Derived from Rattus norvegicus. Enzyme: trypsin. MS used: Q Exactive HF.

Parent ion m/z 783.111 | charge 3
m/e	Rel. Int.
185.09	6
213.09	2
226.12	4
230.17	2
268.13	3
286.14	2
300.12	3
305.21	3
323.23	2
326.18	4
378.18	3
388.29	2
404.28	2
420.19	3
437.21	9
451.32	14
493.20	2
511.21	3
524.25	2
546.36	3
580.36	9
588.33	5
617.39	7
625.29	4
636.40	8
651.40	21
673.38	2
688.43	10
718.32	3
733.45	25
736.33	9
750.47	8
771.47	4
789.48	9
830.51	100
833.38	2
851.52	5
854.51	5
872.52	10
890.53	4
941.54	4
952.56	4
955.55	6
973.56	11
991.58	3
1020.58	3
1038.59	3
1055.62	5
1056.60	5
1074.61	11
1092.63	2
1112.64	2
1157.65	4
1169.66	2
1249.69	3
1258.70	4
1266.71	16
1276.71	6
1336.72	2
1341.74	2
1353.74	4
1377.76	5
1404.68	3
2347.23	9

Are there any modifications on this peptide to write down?
Yes. Reportable: a TMTpro tag on the N-terminus and a TMTpro tag on K18.

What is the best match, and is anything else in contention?
[TMTpro]-VAAAATTTTTTTTTVAEK[TMTpro]
Estimated probability: 99%

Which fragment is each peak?
651.40,y3
451.32,y1
1074.61,b9-H2O
973.56,b8-H2O
872.52,b7-H2O
688.43,b5
580.36,y2
789.48,b6
750.47,y4
617.39,b4
1276.71,b11-H2O
1377.76,b12-H2O
851.52,y5
890.53,b7
952.56,y6
771.47,b6-H2O
991.58,b8
546.36,b3
305.21,tag ion
1092.63,b9
404.28,b1